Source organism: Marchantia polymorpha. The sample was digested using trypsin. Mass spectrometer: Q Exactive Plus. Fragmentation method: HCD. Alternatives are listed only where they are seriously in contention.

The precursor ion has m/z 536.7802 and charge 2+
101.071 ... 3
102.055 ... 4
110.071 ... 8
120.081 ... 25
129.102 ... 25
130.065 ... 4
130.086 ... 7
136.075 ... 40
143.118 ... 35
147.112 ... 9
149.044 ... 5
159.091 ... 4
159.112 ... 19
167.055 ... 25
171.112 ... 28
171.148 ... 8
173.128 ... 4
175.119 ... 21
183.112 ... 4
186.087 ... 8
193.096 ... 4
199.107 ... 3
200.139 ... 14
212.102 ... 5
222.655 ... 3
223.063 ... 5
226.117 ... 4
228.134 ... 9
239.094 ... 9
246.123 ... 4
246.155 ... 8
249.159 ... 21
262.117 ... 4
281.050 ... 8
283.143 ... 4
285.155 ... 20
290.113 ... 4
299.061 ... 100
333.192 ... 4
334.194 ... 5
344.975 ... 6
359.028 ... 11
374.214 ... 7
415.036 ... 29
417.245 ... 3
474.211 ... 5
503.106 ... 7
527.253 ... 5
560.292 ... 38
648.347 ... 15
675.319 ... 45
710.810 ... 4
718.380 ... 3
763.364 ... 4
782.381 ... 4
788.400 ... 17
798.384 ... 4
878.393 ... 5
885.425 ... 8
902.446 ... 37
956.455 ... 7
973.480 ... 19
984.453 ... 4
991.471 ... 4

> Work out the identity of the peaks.
175.119,y1
246.155,y2
374.214,y3
560.292,y4
675.319,y5
788.400,y6
902.446,y7
973.480,y8
171.112,b2
285.155,b3
885.425,y7-NH3
956.455,y8-NH3
143.118,a2
101.071,Q immonium
159.091,W immonium

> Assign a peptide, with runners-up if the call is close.
VANLDWQAR (confident)